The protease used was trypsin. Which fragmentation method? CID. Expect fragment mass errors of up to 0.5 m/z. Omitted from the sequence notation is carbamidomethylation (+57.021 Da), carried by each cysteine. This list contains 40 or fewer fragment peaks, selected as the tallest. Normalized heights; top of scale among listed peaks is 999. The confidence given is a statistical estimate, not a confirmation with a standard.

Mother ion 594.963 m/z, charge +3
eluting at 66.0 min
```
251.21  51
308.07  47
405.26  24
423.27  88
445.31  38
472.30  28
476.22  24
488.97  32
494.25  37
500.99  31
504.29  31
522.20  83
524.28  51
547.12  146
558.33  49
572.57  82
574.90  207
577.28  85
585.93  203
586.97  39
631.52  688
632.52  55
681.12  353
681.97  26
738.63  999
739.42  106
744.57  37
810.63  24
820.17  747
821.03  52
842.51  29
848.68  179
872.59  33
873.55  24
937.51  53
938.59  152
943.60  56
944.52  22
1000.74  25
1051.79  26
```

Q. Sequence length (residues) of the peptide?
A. 17 residues in total.

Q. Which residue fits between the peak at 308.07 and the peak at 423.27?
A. For a gap of 115.20, the match is aspartate (D), with residue mass 115.03.

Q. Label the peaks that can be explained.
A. y8^2 = 445.31; y9^2 +S = 488.97; y10^2 +A = 524.28; y11^2 +T = 574.90; y12^2 +I = 631.52; y13^2 +V = 681.12; y14^2 +D = 738.63; y15^2 +Y = 820.17; y15^3 = 547.12; y16^2 +G = 848.68; b3 +SGY = 308.07; b4 +D = 423.27; b5 +V = 522.20; b4-18 = 405.26; b5-18 = 504.29; a5 = 494.25

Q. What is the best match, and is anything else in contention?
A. SGYDVITASDGEEALKK
Est. probability: 99%
Other possibilities: none

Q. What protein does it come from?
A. Alkaline phosphatase synthesis transcriptional regulatory protein PhoP (phoP, P13792), residues 25 to 41.

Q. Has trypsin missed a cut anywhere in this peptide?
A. 1 missed: after K16.

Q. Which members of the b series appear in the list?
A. b3, b4 and b5.